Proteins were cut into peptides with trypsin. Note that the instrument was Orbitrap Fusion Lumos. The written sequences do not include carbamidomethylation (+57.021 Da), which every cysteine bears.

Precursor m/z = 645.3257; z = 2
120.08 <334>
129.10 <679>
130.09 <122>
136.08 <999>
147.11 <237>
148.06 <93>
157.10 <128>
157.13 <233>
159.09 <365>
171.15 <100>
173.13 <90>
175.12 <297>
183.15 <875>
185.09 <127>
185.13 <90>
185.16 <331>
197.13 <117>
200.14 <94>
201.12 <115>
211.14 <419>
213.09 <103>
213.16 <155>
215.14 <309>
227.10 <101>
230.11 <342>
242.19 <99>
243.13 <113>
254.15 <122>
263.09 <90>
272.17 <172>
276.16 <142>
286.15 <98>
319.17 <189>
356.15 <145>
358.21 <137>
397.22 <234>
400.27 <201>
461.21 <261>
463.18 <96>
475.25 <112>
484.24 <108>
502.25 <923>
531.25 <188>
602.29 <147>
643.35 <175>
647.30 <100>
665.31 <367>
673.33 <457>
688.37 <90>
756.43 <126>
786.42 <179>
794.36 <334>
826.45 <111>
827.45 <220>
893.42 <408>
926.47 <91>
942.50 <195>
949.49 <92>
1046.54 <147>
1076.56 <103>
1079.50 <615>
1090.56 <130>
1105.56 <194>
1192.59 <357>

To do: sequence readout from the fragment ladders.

A neutral mass of 1288.637 Da follows from the precursor at m/z 645.3257 with charge 2+.

Beginning at water plus a proton (19.018), read the y ions from the C-terminus:
y1 147.11: +128.09 = K
y2 276.16: +129.05 = E
y4 502.25: +226.09 = a gap that could be E + P
y5 665.31: +163.06 = Y
y6 794.36: +129.05 = E
y7 893.42: +99.06 = V
y8 1079.50: +186.08 = W
y9 1192.59: +113.09 = L/I
Remainder from the last y ion to MH+: 97.05 = P

We read the b series from the N-terminus, starting from a proton (1.007):
b2 211.14: +210.13 = a gap that could be L/I + P
b3 397.22: +186.08 = W

The steps fix PLWVEY[226.09 Da]EK, where a mass stands for residues that they leave open. Read L as L or I.

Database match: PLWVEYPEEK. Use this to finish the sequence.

PE accounts for the 226.09 gap (calc. 226.095).
The whole peptide comes to 1288.634 Da, against 1288.637 measured.

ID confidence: 99%
Peak annotations: y1-18 129.10, y1-17 130.09, immonium Y 136.08, y1 147.11, immonium W 159.09, a2 183.15, b2 211.14, PE internal 227.10, y2 276.16, WV internal 286.15, PEE internal 356.15, b3 397.22, y4-18 484.24, y4 502.25, y8-18^2 531.25, y5-18 647.30, y5 665.31, y6 794.36, y7 893.42, y8 1079.50, y9 1192.59